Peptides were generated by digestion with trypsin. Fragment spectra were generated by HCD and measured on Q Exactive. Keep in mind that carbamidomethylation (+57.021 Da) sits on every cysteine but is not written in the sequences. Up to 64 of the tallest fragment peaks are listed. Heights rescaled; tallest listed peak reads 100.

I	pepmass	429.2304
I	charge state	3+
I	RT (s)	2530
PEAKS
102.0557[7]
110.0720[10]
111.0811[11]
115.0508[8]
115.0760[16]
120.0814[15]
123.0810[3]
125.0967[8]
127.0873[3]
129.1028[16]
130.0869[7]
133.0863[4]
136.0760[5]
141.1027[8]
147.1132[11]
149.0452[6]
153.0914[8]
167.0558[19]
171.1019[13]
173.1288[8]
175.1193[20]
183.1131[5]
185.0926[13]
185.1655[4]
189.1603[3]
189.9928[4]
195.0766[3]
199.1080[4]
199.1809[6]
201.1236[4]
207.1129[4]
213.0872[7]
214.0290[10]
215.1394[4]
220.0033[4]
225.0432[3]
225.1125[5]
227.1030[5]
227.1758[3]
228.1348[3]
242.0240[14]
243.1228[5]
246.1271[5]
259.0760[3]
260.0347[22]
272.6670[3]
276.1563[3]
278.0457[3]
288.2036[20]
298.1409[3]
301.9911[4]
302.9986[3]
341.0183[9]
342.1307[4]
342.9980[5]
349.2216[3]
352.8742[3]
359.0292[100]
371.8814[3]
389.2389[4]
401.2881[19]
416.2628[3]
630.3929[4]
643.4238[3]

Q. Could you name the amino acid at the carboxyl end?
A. R = arginine.

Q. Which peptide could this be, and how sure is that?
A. DPEATEK[GG]LLR, probability 0.99

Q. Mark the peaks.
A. y2 at 288.2036, y1 at 175.1193, y3 at 401.2881, a2 at 185.0926, b2 at 213.0872, immonium E at 102.0557, b3 at 342.1307, y4 at 643.4238, b2-H2O at 195.0766